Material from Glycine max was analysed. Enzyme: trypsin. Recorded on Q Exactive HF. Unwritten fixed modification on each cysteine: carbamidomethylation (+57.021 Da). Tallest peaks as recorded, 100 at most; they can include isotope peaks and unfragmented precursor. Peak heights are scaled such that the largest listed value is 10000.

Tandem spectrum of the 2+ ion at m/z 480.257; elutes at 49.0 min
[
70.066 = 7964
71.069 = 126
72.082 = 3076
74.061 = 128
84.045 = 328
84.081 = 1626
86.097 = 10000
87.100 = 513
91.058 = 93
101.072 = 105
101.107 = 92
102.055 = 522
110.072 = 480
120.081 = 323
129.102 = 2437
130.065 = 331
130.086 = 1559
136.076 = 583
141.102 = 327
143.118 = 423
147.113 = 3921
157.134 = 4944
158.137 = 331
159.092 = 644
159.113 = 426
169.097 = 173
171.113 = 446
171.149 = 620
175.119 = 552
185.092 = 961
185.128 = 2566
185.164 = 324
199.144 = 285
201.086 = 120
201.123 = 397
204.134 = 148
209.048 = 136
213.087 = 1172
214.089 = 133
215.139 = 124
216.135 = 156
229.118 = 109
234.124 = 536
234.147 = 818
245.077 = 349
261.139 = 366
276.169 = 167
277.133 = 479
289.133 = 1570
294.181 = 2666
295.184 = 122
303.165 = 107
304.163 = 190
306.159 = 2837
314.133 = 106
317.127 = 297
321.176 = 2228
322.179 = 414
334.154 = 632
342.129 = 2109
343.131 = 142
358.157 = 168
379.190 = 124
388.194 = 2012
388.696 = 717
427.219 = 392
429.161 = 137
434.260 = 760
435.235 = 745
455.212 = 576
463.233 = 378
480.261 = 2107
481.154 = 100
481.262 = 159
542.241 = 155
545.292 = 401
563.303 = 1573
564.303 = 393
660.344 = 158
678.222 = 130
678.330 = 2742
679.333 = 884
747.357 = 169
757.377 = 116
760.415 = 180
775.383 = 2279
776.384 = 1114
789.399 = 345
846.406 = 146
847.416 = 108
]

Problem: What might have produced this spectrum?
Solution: LAPDEISSK 0.99

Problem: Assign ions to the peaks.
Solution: y1 147.11, y2 234.15, y3 321.18, y4 434.26, y5 563.30, y6 678.33, y7 775.38, y7 2+ 388.19, b2 185.13, y1-H2O 129.10, y1-NH3 130.09, y2-H2O 216.14, y3-H2O 303.17, y5-H2O 545.29, y7-H2O 757.38, y7-H2O 2+ 379.19, a2 157.13, internal AP-CO 141.10, internal AP 169.10, internal PD-CO 185.09, internal IS 201.12, internal PD 213.09, internal DE 245.08, internal PDE 342.13, internal DEI 358.16, internal PDEI 455.21, imm P 70.07, imm E-H2O 84.05, imm K-NH3 84.08, imm L/I 86.10, imm K 101.11, imm E 102.06, imm P 13C 71.07, imm L/I 13C 87.10, a2 13C 158.14, internal PD 13C 214.09, y3 13C 322.18, internal PDE 13C 343.13, y7 2+ 13C 388.70, y5 13C 564.30, y6 13C 679.33, y7 13C 776.38

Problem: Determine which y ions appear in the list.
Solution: y1, y2, y3, y4, y5, y6 and y7.

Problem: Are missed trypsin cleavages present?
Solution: None present.

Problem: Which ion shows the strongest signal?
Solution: The signal at m/z 86.097 corresponds to imm L/I, namely the immonium ion of leucine or isoleucine.

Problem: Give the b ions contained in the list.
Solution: b2.